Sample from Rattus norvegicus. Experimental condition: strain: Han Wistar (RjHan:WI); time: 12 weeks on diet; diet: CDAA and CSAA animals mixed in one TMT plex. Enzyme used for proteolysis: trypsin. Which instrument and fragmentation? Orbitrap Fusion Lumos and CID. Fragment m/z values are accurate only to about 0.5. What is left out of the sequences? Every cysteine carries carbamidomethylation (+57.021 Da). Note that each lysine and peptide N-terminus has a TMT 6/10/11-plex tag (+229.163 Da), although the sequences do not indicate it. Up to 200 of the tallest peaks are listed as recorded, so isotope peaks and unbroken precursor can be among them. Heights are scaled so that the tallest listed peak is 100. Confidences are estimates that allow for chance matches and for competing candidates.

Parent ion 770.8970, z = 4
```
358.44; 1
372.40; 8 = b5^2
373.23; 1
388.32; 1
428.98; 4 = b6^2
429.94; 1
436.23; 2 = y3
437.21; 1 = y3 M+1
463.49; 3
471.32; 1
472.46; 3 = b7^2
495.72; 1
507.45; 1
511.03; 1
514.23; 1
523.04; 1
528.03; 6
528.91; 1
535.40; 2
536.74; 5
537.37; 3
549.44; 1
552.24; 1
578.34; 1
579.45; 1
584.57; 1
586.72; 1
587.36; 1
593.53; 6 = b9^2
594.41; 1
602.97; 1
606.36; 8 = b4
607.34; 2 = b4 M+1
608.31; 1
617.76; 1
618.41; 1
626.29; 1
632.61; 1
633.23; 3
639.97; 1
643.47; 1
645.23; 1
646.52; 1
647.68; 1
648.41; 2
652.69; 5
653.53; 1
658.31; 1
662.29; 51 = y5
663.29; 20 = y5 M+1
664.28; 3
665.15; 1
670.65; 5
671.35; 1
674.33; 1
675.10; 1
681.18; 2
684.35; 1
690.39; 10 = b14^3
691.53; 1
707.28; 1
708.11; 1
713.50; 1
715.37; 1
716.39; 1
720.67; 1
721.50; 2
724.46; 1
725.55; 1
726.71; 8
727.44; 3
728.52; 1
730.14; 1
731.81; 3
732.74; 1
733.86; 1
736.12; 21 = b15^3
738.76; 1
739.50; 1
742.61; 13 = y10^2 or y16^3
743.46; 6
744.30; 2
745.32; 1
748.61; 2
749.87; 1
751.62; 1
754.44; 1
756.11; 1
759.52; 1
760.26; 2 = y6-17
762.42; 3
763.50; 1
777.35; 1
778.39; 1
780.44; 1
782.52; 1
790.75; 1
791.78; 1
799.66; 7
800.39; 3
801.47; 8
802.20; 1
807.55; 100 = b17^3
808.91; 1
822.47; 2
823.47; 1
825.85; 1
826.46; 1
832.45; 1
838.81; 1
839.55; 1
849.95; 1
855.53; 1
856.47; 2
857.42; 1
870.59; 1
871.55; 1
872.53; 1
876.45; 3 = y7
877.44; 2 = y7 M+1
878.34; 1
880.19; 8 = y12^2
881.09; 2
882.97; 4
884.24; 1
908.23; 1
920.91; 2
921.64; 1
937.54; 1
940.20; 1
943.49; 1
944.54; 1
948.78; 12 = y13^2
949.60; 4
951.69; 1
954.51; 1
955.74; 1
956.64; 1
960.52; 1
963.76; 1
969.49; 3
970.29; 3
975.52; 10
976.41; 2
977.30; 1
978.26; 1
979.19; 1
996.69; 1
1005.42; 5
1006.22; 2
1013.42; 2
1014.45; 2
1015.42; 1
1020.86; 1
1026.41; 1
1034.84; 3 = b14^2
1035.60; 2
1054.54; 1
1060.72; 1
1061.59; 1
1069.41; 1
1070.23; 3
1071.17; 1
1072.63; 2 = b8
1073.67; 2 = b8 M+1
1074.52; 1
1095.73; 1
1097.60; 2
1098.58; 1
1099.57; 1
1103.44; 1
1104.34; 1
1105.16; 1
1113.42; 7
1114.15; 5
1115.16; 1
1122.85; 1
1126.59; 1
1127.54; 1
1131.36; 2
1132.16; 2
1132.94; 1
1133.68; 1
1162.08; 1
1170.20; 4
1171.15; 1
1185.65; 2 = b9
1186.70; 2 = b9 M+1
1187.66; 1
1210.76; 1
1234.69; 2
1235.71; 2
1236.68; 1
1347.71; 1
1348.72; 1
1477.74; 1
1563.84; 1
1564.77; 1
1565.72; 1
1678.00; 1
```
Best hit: GTFAHLSELHCDKLHVDPENFR
Estimated confidence: 99%
Runners-up: none
PTMs: only the fixed ones
Molecular formula: C131[13C]8H212N36[15N]2O39S
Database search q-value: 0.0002
Precursor neutral mass: 3079.559 Da
Order taken from the database: G1-A4, C11-L14, V16-D17, P18-E19, N20-R22